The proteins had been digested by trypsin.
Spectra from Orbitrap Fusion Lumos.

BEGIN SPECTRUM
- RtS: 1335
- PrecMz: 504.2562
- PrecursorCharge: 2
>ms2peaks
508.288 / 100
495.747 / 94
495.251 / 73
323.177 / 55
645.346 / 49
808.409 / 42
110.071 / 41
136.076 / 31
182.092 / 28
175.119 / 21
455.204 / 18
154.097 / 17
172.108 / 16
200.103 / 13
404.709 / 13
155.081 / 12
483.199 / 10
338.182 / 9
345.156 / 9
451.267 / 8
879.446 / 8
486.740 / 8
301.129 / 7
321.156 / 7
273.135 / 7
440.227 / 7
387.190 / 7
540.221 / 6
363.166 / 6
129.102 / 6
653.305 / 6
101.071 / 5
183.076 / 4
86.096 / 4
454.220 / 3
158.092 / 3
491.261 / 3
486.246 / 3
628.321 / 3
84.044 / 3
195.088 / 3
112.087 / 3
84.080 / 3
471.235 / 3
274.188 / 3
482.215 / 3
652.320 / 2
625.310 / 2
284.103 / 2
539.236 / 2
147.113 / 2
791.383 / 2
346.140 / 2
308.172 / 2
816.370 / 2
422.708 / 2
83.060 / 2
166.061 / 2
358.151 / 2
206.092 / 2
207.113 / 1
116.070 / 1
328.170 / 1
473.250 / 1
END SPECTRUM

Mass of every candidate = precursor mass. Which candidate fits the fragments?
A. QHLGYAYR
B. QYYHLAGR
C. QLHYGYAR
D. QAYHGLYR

Chosen: D (QAYHGLYR).

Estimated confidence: firm
What each peak is: 84.044 = imm(Q-NH3) | 86.096 = imm(L/I) | 101.071 = a1 | 110.071 = imm(H) | 112.087 = imm(R-NH3) | 136.076 = imm(Y) | 158.092 = y1-NH3 | 172.108 = a2 | 175.119 = y1 | 182.092 = b2-H2O | 183.076 = b2-NH3 | 195.088 = int HG | 200.103 = b2 | 273.135 = int YH-CO | 301.129 = int YH | 308.172 = int HGL | 321.156 = y2-NH3 | 323.177 = y5²⁺ | 338.182 = y2 | 345.156 = b3-H2O | 346.140 = b3-NH3 | 358.151 = int YHG | 363.166 = b3 | 404.709 = y6²⁺ | 440.227 = y7²⁺ | 451.267 = y3 | 471.235 = int YHGL | 482.215 = b4-H2O | 483.199 = b4-NH3 | 491.261 = y4-NH3 | 495.251 = precursor-H2O²⁺ | 495.747 = precursor-NH3²⁺ | 508.288 = y4 | 539.236 = b5-H2O | 540.221 = b5-NH3 | 628.321 = y5-NH3 | 645.346 = y5 | 652.320 = b6-H2O | 653.305 = b6-NH3 | 791.383 = y6-NH3 | 808.409 = y6 | 816.370 = b7-NH3 | 879.446 = y7